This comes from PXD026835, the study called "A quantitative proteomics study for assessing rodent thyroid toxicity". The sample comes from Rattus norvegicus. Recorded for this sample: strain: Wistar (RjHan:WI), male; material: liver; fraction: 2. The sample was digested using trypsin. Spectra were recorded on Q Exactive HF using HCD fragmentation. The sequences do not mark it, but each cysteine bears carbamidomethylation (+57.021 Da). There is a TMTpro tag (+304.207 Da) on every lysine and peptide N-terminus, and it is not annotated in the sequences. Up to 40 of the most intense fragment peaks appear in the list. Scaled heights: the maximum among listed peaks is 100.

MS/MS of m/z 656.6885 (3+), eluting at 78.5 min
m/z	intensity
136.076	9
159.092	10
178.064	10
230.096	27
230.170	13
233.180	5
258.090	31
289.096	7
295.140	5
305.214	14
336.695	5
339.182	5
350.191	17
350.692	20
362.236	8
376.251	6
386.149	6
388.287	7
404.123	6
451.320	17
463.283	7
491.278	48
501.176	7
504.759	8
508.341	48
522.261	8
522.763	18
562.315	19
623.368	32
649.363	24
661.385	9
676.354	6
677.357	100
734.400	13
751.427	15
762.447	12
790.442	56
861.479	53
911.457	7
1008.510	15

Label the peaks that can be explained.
[(451.320, "y1 +K"), (508.341, "y2 +G"), (623.368, "y3 +D"), (751.427, "y4 +Q"), (911.457, "y5 +C"), (1008.510, "y6 +P"), (504.759, "y6++"), (362.236, "b1 +G"), (491.278, "b2 +E"), (677.357, "b3 +W"), (790.442, "b4 +L"), (861.479, "b5 +A"), (734.400, "y4-NH3"), (463.283, "a2"), (649.363, "a3"), (762.447, "a4"), (230.096, "int(PC-CO)"), (258.090, "int(PC)"), (289.096, "int(CQ)"), (386.149, "int(PCQ)"), (404.123, "int(CQD)"), (501.176, "int(PCQD)"), (159.092, "immonium W"), (305.214, "cleaved tag")]

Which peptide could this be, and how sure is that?
GEWLAVPCQDGK - 0.99

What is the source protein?
Histidine ammonia-lyase (Hal, P21213), residues 10 to 21 (not unique: other genes encoding it, 1).

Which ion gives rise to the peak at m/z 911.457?
m/z 911.457, ion y5, the last 5 residues (CQDGK), charge 1+.

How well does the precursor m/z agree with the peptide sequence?
+0.3 ppm, based on a calculated m/z of 656.6883.

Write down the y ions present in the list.
y1, y2, y3, y4, y5 and y6.